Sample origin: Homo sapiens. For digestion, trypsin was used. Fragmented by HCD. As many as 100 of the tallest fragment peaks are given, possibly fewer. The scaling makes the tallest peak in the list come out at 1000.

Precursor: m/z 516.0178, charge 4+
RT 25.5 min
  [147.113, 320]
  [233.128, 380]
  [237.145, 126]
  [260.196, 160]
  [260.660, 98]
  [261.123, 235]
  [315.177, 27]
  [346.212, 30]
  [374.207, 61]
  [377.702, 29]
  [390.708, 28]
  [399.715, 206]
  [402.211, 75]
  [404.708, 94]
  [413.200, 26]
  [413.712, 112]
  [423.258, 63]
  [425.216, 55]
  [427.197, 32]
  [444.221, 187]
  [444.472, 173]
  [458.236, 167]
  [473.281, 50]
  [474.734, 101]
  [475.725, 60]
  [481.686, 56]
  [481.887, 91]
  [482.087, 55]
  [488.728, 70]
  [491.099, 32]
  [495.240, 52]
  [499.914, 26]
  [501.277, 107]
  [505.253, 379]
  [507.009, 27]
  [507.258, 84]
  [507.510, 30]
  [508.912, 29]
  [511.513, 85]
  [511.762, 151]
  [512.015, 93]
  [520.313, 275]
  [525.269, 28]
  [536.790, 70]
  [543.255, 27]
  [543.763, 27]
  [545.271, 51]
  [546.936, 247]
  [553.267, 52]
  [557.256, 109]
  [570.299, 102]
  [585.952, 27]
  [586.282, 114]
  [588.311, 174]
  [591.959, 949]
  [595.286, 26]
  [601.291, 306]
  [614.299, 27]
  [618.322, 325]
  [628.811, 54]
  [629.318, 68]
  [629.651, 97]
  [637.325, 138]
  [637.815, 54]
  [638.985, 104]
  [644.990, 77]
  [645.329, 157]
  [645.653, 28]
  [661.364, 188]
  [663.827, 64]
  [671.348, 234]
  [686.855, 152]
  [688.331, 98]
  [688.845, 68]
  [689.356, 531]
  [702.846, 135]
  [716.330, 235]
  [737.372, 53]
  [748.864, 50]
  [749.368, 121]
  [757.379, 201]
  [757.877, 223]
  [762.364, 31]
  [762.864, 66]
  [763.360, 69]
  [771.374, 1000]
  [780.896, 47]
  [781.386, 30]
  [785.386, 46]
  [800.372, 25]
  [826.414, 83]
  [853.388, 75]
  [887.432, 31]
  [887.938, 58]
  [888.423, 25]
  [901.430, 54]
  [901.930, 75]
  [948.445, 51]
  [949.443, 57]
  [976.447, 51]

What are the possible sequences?
SARSVSTHYQRMHPYIK, probability 0.99

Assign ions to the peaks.
- y1, 147.11
- internal PY-28, 233.13
- y2, 260.20
- y4^2, 260.66
- internal PY, 261.12
- b3, 315.18
- internal PYI, 374.21
- b4, 402.21
- b8-18^2, 404.71
- b8^2, 413.71
- y3, 423.26
- b11^3, 425.22
- y10^3, 458.24
- a5, 473.28
- b9^2, 495.24
- b5, 501.28
- precursor-18^4, 511.51
- precursor-17^4, 511.76
- precursor-17^4 iso1, 512.02
- y4, 520.31
- y8^2, 536.79
- b14^3, 546.94
- internal QRMH, 553.27
- b6-18, 570.30
- b6, 588.31
- b15^3, 601.29
- y9^2, 618.32
- b11-17^2, 628.81
- b11-17^2 iso1, 629.32
- b11^2, 637.33
- b16^3, 638.99
- a7, 661.36
- b7-18, 671.35
- y10^2, 686.86
- b7, 689.36
- b12^2, 702.85
- y11^2, 737.37
- b13-18^2, 762.36
- b13-17^2, 762.86
- b13-17^2 iso1, 763.36
- b13^2, 771.37
- y12^2, 780.90
- b8, 826.41
- b15^2, 901.43
- b15^2 iso1, 901.93

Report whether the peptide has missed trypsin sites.
The sequence shows 2: after R3 and R11.

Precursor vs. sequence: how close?
Calc. m/z 516.0166, error +2.3 ppm.